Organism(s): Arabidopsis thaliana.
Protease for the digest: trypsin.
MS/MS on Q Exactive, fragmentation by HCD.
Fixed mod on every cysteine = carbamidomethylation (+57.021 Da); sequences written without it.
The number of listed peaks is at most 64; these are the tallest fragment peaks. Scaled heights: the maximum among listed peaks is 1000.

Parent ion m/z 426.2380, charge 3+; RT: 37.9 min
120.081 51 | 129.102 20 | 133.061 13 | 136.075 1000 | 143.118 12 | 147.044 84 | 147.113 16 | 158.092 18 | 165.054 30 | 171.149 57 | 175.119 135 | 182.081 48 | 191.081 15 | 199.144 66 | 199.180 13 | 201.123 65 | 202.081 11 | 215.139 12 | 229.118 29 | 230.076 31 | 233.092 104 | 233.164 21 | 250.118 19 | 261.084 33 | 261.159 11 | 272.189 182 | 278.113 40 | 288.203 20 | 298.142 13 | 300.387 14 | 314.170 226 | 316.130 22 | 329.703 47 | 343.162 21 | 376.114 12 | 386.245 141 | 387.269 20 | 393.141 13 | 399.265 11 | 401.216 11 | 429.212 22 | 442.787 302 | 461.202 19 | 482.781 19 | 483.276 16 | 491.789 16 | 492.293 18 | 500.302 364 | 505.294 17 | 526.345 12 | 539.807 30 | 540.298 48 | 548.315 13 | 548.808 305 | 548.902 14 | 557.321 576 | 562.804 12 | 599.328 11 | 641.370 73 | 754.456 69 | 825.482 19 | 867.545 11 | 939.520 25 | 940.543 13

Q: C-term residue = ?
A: It is arginine (R).

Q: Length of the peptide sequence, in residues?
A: Peptide length = 10 residues.

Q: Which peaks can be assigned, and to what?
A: 175.12 [y1 +R], 288.20 [y2 +L], 387.27 [y3 +V], 272.19 [y4++ +R], 329.70 [y5++ +D], 386.25 [y6++ +L], 442.79 [y7++ +L], 500.30 [y8++ +D], 557.32 [y9++ +N], 278.11 [b2 +YN], 393.14 [b3 +D], 158.09 [y1-NH3], 526.35 [y4-NH3], 641.37 [y5-NH3], 754.46 [y6-NH3], 867.55 [y7-NH3], 491.79 [y8-NH3++], 548.32 [y9-H2O++], 548.81 [y9-NH3++], 261.08 [b2-NH3], 376.11 [b3-NH3], 250.12 [a2], 201.12 [internal-DL-CO], 202.08 [internal-ND-CO], 229.12 [internal-DL], 230.08 [internal-ND], 343.16 [internal-NDL], 136.08 [immonium Y], 492.29 [y8-NH3++ 13C]

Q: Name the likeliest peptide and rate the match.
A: YNDLLDRVLR (0.99)

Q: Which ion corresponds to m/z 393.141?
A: m/z 393.141 is due to b3, that is, the first 3 residues (YND), charge 1+.

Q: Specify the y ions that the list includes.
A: y1, y2, y3, y4, y5, y6, y7, y8 and y9.